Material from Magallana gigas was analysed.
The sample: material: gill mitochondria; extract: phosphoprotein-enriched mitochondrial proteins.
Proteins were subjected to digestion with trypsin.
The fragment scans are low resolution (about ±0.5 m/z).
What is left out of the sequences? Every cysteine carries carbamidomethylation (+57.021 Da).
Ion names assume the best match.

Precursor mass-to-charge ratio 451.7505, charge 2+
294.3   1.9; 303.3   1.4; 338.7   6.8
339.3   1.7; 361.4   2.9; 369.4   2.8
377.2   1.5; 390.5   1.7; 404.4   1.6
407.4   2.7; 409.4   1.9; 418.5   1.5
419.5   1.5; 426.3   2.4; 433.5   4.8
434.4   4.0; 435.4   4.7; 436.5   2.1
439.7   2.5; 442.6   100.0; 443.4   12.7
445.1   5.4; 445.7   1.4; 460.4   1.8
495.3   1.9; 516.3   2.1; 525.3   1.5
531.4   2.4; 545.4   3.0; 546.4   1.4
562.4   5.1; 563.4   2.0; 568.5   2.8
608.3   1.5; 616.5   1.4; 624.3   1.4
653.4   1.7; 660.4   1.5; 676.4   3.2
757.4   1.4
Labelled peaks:
| m/z | ion |
|---|---|
| 361.4 | y3 +TLK |
| 531.4 | y5 +AV |
| 426.3 | b5-NH3 |
| 442.6 | p-H2O 2+ |
Candidates:
* QGADAVTLK 0.90
Modifications: none
Elemental formula: C38H67N11O14
Precursor error: -0.5 ppm
Backbone bonds with an ion: 2 of 8
Neutral mass: 901.486 Da